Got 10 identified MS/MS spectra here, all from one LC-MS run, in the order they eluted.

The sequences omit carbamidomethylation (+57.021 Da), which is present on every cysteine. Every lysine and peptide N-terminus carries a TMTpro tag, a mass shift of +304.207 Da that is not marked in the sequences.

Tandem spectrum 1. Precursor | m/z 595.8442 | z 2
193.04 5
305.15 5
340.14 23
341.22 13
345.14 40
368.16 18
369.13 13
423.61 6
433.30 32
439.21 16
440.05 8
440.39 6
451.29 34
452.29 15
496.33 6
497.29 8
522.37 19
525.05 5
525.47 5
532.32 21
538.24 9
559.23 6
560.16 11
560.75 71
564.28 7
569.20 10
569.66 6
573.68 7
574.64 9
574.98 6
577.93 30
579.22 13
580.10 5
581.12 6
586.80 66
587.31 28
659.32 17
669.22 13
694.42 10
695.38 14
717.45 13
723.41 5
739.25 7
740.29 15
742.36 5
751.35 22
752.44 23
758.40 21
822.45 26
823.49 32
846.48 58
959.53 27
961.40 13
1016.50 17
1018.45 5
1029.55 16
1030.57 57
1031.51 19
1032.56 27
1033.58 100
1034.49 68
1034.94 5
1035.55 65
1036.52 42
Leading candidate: QVGQEIGR, 99%
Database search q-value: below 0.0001; Taxon: Streptomyces formicae
Annotated peaks: 345.14 y3 | 433.30 b1 | 532.32 b2 | 586.80 prec-H2O++ | 659.32 y6 | 717.45 b4 | 758.40 y7 | 846.48 b5 | 959.53 b6 | 1016.50 b7

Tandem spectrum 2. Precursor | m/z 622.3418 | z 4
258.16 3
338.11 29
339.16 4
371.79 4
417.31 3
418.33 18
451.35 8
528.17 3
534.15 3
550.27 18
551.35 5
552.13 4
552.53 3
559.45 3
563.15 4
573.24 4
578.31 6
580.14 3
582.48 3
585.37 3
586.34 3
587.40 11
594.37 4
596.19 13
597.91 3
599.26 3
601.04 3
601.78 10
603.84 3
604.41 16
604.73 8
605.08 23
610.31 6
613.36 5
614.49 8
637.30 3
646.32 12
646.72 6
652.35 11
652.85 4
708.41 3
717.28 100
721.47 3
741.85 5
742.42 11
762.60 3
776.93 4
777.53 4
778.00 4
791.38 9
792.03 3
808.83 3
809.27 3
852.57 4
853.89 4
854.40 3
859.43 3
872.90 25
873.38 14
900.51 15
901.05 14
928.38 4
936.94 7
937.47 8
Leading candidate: LPVQYVIRPQTAEHPDYR, 99%
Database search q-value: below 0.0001; Taxon: Streptomyces formicae
Annotated peaks: 338.11 y2 | 418.33 b1 | 550.27 y4 | 551.35 y4 iso1 | 614.49 b3 | 717.28 b16+++ | 742.42 b4 | 791.38 y13++ | 872.90 y14++ | 900.51 b13++ | 937.47 y15++

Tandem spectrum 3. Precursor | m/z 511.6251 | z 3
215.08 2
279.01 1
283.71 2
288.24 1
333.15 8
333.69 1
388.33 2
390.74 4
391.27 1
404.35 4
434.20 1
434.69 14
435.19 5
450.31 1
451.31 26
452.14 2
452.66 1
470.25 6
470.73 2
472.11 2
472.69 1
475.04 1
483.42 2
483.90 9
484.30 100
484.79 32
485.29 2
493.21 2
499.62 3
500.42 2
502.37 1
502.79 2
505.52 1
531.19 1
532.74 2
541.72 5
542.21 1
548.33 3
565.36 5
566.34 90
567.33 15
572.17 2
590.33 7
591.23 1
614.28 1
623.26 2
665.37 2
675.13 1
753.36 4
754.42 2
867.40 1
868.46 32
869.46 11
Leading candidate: VWYDVDK, 99%
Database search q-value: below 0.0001; Taxon: Streptomyces formicae
Annotated peaks: 283.71 y2++ | 333.15 y3++ | 390.74 y4++ | 404.35 b1 | 434.69 b4++ | 451.31 y1 | 452.14 y1 iso1 | 484.30 b5++ | 532.74 b6-H2O++ | 541.72 b6++ | 548.33 y2-H2O | 565.36 y6++ | 566.34 y2 | 567.33 y2 iso1 | 590.33 b2 | 591.23 b2 iso1 | 665.37 y3 | 753.36 b3 | 754.42 b3 iso1 | 868.46 b4 | 869.46 b4 iso1

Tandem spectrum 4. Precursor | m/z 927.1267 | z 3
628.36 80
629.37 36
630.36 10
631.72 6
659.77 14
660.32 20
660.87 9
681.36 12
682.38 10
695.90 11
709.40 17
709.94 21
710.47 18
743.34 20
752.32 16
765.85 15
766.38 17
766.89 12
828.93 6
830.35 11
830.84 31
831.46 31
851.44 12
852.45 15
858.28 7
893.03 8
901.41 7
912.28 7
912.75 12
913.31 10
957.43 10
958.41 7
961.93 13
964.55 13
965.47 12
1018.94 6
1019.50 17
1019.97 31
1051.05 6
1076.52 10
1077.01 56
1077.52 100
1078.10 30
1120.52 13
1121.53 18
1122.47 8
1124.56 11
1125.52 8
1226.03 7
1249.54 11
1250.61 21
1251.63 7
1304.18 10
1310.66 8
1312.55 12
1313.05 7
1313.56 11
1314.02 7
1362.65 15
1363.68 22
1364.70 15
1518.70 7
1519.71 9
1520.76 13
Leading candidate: GGFDAVLCHGVLEYVDDPAEGVR, 99%
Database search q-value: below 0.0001; Taxon: Streptomyces formicae
Annotated peaks: 628.36 y6 | 629.37 y6 iso1 | 659.77 b10++ | 681.36 b4 | 709.40 b11++ | 743.34 y7 | 752.32 b5 | 766.38 b12++ | 830.84 b13++ | 851.44 b6 | 858.28 y8 | 912.28 b14++ | 957.43 y9 | 958.41 y9 iso1 | 961.93 b15++ | 964.55 b7 | 1019.50 b16++ | 1077.01 b17++ | 1120.52 y10 | 1124.56 b8 | 1125.52 b8 iso1 | 1249.54 y11 | 1362.65 y12 | 1518.70 y14

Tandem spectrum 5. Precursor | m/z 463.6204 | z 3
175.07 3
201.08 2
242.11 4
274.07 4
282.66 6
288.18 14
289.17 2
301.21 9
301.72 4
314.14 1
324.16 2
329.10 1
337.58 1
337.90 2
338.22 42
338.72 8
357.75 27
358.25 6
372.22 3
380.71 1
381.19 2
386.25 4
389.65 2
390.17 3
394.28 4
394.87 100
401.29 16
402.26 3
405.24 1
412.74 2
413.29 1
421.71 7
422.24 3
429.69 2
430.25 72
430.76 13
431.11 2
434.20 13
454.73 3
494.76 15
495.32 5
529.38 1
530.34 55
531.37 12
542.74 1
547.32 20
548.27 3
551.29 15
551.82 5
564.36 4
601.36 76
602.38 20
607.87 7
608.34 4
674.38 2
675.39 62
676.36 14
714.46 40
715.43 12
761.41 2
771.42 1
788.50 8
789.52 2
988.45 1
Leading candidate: ELQIAELLR, 99%
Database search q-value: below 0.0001
Annotated peaks: 175.07 y1 | 288.18 y2 | 301.21 y5++ | 338.22 b3++ | 357.75 y6++ | 394.87 b4++ | 401.29 y3 | 402.26 y3 iso1 | 430.25 b5++ | 434.20 b1 | 494.76 b6++ | 530.34 y4 | 531.37 y4 iso1 | 547.32 b2 | 548.27 b2 iso1 | 551.29 b7++ | 601.36 y5 | 602.38 y5 iso1 | 607.87 b8++ | 675.39 b3 | 676.36 b3 iso1 | 714.46 y6 | 715.43 y6 iso1 | 788.50 b4 | 789.52 b4 iso1

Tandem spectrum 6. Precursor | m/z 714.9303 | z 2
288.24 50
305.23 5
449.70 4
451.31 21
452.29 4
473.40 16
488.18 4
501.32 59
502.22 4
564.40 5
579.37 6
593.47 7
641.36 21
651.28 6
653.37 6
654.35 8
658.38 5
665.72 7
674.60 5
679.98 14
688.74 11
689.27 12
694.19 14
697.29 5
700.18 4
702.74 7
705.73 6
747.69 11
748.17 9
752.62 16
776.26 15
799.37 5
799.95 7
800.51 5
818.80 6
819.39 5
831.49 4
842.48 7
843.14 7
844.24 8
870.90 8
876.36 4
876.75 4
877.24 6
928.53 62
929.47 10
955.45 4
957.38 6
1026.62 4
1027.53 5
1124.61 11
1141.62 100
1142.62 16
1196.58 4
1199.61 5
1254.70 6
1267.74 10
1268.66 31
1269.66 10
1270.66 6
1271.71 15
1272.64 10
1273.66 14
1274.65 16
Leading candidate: PVPPFLADLR, 99%
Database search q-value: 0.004; Taxon: Streptomyces formicae
Annotated peaks: 288.24 y2 | 473.40 a2 | 501.32 b2 | 502.22 b2 iso1 | 831.49 y7 | 842.48 b5 | 928.53 y8 | 929.47 y8 iso1 | 955.45 b6 | 1026.62 b7 | 1027.53 y9 | 1141.62 b8 | 1142.62 b8 iso1 | 1254.70 b9

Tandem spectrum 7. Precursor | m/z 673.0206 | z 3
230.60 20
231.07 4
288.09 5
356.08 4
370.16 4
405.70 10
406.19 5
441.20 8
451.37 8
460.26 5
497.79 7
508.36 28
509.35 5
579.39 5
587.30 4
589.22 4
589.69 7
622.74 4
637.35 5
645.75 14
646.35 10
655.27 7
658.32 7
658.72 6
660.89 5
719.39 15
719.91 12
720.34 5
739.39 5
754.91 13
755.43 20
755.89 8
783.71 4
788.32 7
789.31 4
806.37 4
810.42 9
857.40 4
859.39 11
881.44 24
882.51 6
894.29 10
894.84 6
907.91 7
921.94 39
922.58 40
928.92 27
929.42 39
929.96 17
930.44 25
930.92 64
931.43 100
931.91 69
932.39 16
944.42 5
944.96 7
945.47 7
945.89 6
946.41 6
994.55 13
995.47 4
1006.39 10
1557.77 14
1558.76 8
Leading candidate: TWFAALFATEDRER, 99%
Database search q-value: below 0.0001; Taxon: Streptomyces formicae
Annotated peaks: 230.60 y3++ | 288.09 y4++ | 405.70 b4++ | 406.19 b1 | 460.26 y3 | 739.39 b3 | 788.32 y6-NH3 | 789.31 y6-NH3 iso1 | 806.37 y13++ | 810.42 b4 | 857.40 b12++ | 859.39 y7-NH3 | 881.44 b5 | 882.51 b5 iso1 | 921.94 b13++ | 994.55 b6 | 995.47 b6 iso1 | 1006.39 y8-NH3 | 1557.77 b11 | 1558.76 b11 iso1

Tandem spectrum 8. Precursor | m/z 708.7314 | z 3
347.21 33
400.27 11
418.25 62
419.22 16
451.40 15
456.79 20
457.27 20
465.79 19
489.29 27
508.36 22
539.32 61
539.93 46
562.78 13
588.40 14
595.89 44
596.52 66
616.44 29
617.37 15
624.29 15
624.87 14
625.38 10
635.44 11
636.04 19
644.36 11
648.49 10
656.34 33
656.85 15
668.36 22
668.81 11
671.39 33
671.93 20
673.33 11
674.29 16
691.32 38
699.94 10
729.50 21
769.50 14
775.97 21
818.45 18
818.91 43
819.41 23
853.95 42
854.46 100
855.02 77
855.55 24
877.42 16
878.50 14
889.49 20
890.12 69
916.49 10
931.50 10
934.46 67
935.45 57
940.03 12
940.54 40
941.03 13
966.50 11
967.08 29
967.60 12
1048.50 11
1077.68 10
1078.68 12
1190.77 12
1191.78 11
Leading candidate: VLVIGSGFIGCEVAATAR, 99%
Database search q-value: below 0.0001; Taxon: Streptomyces formicae
Annotated peaks: 347.21 y3 | 400.27 y4-H2O | 418.25 y4 | 419.22 y4 iso1 | 489.29 y5 | 588.40 y6 | 595.89 b9++ | 616.44 b3 | 617.37 b3 iso1 | 624.87 b10++ | 729.50 b4 | 818.91 b13++ | 854.46 b14++ | 877.42 y8 | 889.49 b15++ | 934.46 y9 | 940.03 b16++ | 966.50 b17-H2O++ | 1077.68 b8 | 1190.77 b9 | 1191.78 b9 iso1

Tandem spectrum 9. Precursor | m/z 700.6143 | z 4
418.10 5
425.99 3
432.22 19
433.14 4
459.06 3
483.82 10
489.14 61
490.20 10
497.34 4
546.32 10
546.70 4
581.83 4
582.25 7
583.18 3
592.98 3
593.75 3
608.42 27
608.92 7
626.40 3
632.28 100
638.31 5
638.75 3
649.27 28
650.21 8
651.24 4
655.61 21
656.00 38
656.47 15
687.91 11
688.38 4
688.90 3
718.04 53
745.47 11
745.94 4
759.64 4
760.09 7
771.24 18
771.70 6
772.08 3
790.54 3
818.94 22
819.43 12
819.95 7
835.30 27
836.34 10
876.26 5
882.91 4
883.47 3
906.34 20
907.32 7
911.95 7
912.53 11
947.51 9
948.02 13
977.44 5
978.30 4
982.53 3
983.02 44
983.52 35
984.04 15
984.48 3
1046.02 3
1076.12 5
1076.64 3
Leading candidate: NDKPVLVDFWAAWCGPCR, 99%
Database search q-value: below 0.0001; Taxon: Streptomyces formicae
Annotated peaks: 432.22 y3 | 433.14 y3 iso1 | 483.82 b3++ | 489.14 y4 | 490.20 y4 iso1 | 649.27 y5 | 650.21 y5 iso1 | 656.00 y10++ | 687.91 b7++ | 745.47 b8++ | 818.94 b9++ | 835.30 y6 | 836.34 y6 iso1 | 906.34 y7 | 907.32 y7 iso1 | 911.95 b10++ | 948.02 b11++ | 977.44 y8 | 983.02 b12++ | 1076.12 b13++

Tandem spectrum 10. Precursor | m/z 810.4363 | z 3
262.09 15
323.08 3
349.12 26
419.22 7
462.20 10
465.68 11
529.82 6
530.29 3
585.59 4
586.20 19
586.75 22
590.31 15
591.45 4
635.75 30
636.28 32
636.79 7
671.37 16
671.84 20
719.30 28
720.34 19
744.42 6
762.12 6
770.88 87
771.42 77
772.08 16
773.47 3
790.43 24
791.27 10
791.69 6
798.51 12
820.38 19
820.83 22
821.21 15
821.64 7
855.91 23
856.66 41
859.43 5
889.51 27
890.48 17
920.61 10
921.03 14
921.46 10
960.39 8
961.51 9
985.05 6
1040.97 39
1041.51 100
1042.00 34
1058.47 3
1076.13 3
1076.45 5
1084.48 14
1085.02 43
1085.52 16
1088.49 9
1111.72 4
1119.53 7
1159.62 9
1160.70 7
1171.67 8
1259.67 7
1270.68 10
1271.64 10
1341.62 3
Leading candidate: NPEVDAQLVAQAVAEQLSSR, 99%
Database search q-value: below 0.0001; Taxon: Streptomyces formicae
Annotated peaks: 262.09 y2 | 349.12 y3 | 419.22 b1 | 462.20 y4 | 465.68 b6++ | 590.31 y5 | 591.45 y5 iso1 | 671.84 b10++ | 719.30 y6 | 744.42 b4 | 762.12 b12-H2O++ | 770.88 b12++ | 790.43 y7 | 791.27 y7 iso1 | 820.83 b13++ | 855.91 b14++ | 859.43 b5 | 889.51 y8 | 890.48 y8 iso1 | 920.61 b15++ | 960.39 y9 | 1040.97 b17++ | 1058.47 b7 | 1085.02 b18++ | 1088.49 y10 | 1159.62 y11 | 1160.70 y11 iso1 | 1171.67 b8 | 1270.68 b9 | 1341.62 b10

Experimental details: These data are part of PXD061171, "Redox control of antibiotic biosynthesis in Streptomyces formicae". Organism of origin: Streptomyces formicae. Recorded for this sample: material: whole-cell biomass; medium: SFM agar; time: 5 days growth. The proteins were cleaved with trypsin. Recorded with CID fragmentation (instrument: Orbitrap Eclipse). MS2 resolution: low (0.5 m/z tolerance).